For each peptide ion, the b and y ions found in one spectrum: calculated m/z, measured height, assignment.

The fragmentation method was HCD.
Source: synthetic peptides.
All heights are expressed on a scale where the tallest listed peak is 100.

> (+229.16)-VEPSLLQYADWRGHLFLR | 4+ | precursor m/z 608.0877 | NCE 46
175.119	47	y1
288.203	6	y2
329.239	53	b1
435.271	10	y3
449.772	2	y7^2
458.281	100	b2
542.812	25	y8^2
548.355	10	y4
555.334	17	b3
635.844	1	y10^2
642.366	68	b4
685.414	8	y5
717.375	2	y11^2
742.436	22	y6
752.411	2	b17^3
755.450	24	b5
781.405	3	y12^2
868.534	4	b6

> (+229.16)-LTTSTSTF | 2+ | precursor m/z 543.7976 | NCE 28
166.086	67	y1
267.134	65	y2
343.254	7	b1
444.302	11	b2
545.350	20	b3
632.382	49	b4
733.429	100	b5
820.461	84	b6
921.509	41	b7

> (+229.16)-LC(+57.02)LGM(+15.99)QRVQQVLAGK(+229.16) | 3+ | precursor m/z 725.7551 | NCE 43
343.254	100	b1
376.276	90	y1
433.297	89	y2
503.285	66	b2
504.334	93	y3
614.390	9	y9^2
616.369	28	b3
617.418	73	y4
673.390	42	b4
678.420	21	y10^2
716.487	26	y5
820.426	6	b5
844.545	13	y6
972.604	9	y7
1071.672	6	y8

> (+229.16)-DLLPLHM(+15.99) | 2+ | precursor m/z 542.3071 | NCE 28
166.053	8	y1
303.112	32	y2
345.197	6	b1
458.281	12	b2
459.784	34	b6^2
513.249	11	y4
571.365	48	b3
668.418	13	b4
781.502	100	b5
918.561	4	b6

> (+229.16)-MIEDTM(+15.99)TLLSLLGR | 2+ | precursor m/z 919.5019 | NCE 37
175.119	31	y1
232.140	12	y2
345.224	10	y3
361.211	100	b1
458.309	10	y4
474.295	46	b2
545.341	12	y5
603.337	35	b3
658.425	10	y6
718.364	81	b4
771.509	29	y7
819.412	19	b5
872.556	17	y8
966.447	6	b6
1067.495	8	b7
1120.639	6	y10
1180.579	6	b8
1235.666	4	y11
1293.663	4	b9
1364.709	4	y12
1477.793	2	y13

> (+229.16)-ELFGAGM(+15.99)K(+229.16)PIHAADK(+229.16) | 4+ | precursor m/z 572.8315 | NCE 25
317.192	4	y4^2
376.276	10	y1
385.722	23	y5^2
472.297	3	b2
490.790	9	y7^2
491.303	22	y2
514.634	3	y10^3
538.313	3	y11^3
552.650	72	b11^3
557.320	100	y12^3
562.340	45	y3
576.329	52	b12^3
600.008	24	b13^3
606.343	3	y13^3
633.377	45	y4
638.350	6	b14^3
644.038	2	y14^3
654.873	26	b8^2
676.387	4	b4
703.399	2	b9^2
747.424	4	b5
759.941	31	b10^2
770.436	9	y5
771.447	5	y10^2
804.445	4	b6
828.471	6	b11^2

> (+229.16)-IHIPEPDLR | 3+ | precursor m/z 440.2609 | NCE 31
175.119	5	y1
240.660	14	b2^2
250.645	5	y4^2
288.203	60	y2
297.202	2	b3^2
343.254	24	b1
345.729	1	b4^2
363.693	11	y6^2
403.230	2	y3
410.250	2	b5^2
480.313	100	b2
500.283	43	y4
593.397	20	b3
629.325	8	y5
726.378	44	y6

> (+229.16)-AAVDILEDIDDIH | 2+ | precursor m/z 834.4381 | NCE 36
156.077	100	y1
269.161	20	y2
301.207	10	b1
372.244	14	b2
384.188	6	y3
471.313	12	b3
499.215	5	y4
586.340	55	b4
612.299	3	y5
699.424	41	b5
727.326	2	y6
812.508	20	b6
941.551	11	b7
1056.578	28	b8
1169.661	3	b9
1284.688	4	b10
1399.715	18	b11
1512.799	2	b12

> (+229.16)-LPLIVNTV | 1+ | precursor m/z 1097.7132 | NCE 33
219.134	2	y2
333.177	2	y3
343.254	100	b1
432.245	2	y4
440.307	13	b2
545.329	1	y5
553.391	64	b3
666.475	83	b4
755.466	19	y7
765.544	42	b5
879.586	20	b6
980.634	9	b7